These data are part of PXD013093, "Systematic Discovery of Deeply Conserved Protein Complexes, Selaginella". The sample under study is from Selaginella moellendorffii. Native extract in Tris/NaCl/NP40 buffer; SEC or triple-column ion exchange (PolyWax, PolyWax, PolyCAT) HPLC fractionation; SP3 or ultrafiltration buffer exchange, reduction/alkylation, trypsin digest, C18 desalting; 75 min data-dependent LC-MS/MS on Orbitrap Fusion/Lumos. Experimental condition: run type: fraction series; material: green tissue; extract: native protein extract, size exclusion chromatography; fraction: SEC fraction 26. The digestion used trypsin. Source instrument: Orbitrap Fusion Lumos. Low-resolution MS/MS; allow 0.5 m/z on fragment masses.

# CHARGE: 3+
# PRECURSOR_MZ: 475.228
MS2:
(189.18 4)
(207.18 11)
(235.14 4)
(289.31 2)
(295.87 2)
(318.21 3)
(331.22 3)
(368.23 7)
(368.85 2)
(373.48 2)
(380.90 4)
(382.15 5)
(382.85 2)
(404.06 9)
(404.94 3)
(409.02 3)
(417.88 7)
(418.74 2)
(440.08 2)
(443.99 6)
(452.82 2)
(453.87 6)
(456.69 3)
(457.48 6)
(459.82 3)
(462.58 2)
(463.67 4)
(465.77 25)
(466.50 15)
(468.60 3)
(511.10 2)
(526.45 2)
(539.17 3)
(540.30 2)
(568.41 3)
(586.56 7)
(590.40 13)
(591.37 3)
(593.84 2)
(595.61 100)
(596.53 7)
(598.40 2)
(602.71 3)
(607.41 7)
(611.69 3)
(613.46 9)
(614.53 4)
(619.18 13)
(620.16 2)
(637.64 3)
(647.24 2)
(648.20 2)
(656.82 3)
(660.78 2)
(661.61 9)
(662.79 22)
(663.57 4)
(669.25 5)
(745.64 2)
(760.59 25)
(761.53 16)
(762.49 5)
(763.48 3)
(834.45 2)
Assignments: 289.31 [y3 +AAK], 404.06 [y4 +D], 590.40 [y6 +DA], 295.87 [y6++], 661.61 [y7 +A], 595.61 [y11++], 235.14 [b2 +SF], 834.45 [b7], 466.50 [b8-H2O++], 207.18 [a2], 591.37 [y6 isotope]
Interpretation: SFLHMFADADAAK
Posterior probability: 99%
Also possible: none close
Monoisotopic mass: 1422.6602 Da
Bond coverage: 5 of 12
Order not fixed by the main ion series: S1-F2, L3-F6, D8-A9, A11-K13